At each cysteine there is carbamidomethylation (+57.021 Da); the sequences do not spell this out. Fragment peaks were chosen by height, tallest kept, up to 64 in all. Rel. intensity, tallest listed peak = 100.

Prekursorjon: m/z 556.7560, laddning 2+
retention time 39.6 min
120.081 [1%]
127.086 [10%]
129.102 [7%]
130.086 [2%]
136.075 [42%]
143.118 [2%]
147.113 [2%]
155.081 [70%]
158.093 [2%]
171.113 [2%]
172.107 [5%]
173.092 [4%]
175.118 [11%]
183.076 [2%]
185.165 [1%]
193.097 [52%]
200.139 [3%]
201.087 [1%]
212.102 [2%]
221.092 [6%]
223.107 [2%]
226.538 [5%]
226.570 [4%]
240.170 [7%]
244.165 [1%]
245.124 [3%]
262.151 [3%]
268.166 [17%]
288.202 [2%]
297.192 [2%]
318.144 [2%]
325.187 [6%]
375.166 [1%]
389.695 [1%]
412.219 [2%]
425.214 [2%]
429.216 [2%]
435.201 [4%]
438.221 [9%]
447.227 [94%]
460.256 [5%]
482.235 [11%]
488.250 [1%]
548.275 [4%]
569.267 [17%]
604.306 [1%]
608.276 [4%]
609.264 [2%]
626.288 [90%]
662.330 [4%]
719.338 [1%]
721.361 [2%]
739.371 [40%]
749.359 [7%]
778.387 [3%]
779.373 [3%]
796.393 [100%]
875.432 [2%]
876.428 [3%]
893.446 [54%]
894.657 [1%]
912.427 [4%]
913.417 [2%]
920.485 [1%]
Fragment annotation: 175.118: y1 +R, 435.201: y3 +ME, 662.330: y5 +NI, 749.359: y6 +S, 912.427: y7 +Y, 201.087: b2 +EA, 158.093: y1-17, 183.076: b2-18, 173.092: a2, 136.075: imm Y
Putative peptide: EAYSNIMER, 90%
Monoisotopic mass: 1111.4968 Da
Mass error: +0.6 ppm
Share of listed intensity explained: 11%
Protein: Proline--tRNA ligase (proS, H9UAR4)
Protein positions: 179-187
Species: Fervidobacterium pennivorans
Observed mass: 1111.497 Da

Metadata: The sample is from Fervidobacterium pennivorans DSM 9078. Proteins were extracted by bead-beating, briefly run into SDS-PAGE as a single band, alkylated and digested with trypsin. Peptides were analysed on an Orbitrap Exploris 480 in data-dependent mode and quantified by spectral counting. Experimental condition: strain: DSM 9078; genome: CP003260. Protease for the digest: trypsin. Acquisition was done on Orbitrap Exploris 480.